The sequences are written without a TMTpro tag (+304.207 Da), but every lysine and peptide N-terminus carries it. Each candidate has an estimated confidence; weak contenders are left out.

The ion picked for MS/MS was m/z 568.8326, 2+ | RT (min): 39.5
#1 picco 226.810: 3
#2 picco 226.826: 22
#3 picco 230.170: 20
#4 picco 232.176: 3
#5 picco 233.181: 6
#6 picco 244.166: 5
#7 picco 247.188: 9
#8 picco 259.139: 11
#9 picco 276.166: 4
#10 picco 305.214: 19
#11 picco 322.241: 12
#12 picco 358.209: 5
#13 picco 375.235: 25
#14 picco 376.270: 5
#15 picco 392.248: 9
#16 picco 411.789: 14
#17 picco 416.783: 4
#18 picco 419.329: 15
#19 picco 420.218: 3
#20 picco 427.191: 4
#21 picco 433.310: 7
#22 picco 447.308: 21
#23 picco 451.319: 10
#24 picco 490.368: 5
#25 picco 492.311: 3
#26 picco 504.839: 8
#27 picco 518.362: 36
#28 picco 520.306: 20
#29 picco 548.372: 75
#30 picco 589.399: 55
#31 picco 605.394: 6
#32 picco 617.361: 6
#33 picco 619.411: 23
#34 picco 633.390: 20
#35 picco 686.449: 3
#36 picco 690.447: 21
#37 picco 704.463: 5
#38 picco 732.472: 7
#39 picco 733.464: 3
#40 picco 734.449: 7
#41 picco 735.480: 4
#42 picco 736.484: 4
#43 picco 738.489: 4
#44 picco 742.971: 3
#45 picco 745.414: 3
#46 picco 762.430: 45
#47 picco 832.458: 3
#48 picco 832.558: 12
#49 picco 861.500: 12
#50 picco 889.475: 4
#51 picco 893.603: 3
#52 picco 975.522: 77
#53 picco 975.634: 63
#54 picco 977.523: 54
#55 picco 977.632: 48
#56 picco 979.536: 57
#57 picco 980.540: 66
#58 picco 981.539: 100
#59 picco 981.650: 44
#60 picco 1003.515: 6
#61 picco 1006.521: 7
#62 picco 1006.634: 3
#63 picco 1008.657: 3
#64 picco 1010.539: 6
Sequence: SQLEVTR
Confidence in the match: 0.90
Competing matches: none found
Elemental formula: C42[13C]7H86N12[15N]2O16
Theoretical neutral mass: 1135.6522 Da
Intensity explained: 16%
Backbone bonds with an ion: 5 of 6
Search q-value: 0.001
Taxon: Bdellovibrio bacteriovorus
Measured neutral mass: 1135.651 Da
Ion assignments:
#1 picco 226.810: 3 unknown
#2 picco 226.826: 22 unknown
#3 picco 230.170: 20 unknown
#4 picco 232.176: 3 unknown
#5 picco 233.181: 6 unknown
#6 picco 244.166: 5 unknown
#7 picco 247.188: 9 unknown
#8 picco 259.139: 11 y2-NH3
#9 picco 276.166: 4 y2
#10 picco 305.214: 19 whole tag
#11 picco 322.241: 12 unknown
#12 picco 358.209: 5 y3-NH3
#13 picco 375.235: 25 y3
#14 picco 376.270: 5 unknown
#15 picco 392.248: 9 b1
#16 picco 411.789: 14 unknown
#17 picco 416.783: 4 unknown
#18 picco 419.329: 15 unknown
#19 picco 420.218: 3 unknown
#20 picco 427.191: 4 unknown
#21 picco 433.310: 7 unknown
#22 picco 447.308: 21 unknown
#23 picco 451.319: 10 unknown
#24 picco 490.368: 5 unknown
#25 picco 492.311: 3 a2
#26 picco 504.839: 8 unknown
#27 picco 518.362: 36 unknown
#28 picco 520.306: 20 b2
#29 picco 548.372: 75 unknown
#30 picco 589.399: 55 unknown
#31 picco 605.394: 6 a3
#32 picco 617.361: 6 y5
#33 picco 619.411: 23 unknown
#34 picco 633.390: 20 b3
#35 picco 686.449: 3 unknown
#36 picco 690.447: 21 unknown
#37 picco 704.463: 5 unknown
#38 picco 732.472: 7 unknown
#39 picco 733.464: 3 unknown
#40 picco 734.449: 7 unknown
#41 picco 735.480: 4 unknown
#42 picco 736.484: 4 unknown
#43 picco 738.489: 4 unknown
#44 picco 742.971: 3 unknown
#45 picco 745.414: 3 y6
#46 picco 762.430: 45 b4
#47 picco 832.458: 3 unknown
#48 picco 832.558: 12 unknown
#49 picco 861.500: 12 b5
#50 picco 889.475: 4 unknown
#51 picco 893.603: 3 unknown
#52 picco 975.522: 77 unknown
#53 picco 975.634: 63 unknown
#54 picco 977.523: 54 unknown
#55 picco 977.632: 48 unknown
#56 picco 979.536: 57 unknown
#57 picco 980.540: 66 unknown
#58 picco 981.539: 100 unknown
#59 picco 981.650: 44 unknown
#60 picco 1003.515: 6 unknown
#61 picco 1006.521: 7 unknown
#62 picco 1006.634: 3 unknown
#63 picco 1008.657: 3 unknown
#64 picco 1010.539: 6 unknown

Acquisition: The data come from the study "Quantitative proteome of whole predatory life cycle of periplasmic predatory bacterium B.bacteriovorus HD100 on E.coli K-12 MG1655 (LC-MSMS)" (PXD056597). The sample was taken from Bdellovibrio bacteriovorus HD100. Conditions of this sample: strain: HD100 and K-12 MG1655; material: cell pellet; genotype: wild type; medium: Ca/HEPES buffer. The digest was prepared with trypsin. Measurements were performed with Orbitrap Fusion Lumos as the instrument.